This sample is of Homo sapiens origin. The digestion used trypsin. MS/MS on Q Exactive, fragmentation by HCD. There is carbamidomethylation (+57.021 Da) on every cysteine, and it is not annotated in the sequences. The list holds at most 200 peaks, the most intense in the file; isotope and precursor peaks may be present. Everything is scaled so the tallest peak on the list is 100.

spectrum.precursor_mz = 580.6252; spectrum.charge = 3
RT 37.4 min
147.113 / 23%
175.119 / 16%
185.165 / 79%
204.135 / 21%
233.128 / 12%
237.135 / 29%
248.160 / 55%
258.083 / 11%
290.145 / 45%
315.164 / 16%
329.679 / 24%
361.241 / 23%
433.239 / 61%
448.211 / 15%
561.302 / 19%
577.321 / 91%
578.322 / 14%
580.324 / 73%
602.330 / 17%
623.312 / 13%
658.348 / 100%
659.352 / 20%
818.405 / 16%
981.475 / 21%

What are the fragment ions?
y1 +K (147.113), y2 +G (204.135), y4 +TQ (433.239), y5 +Q (561.302), y6 +P (658.348), y6^2 (329.679), b5 (602.330), b7 +ES (818.405), b8 +Y (981.475), y3-NH3 (315.164), y6 isotope (659.352)

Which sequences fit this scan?
KPYNVESYTPQTQGK
Reliability: 0.99

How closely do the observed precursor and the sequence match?
The m/z should be 580.6248 in theory, so the error is +0.7 ppm.

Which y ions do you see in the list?
y1, y2, y4, y5 and y6.

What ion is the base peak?
m/z 658.348 corresponds to y6, i.e. the last 6 residues (PQTQGK), charge 1+.

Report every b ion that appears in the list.
b5, b7 and b8.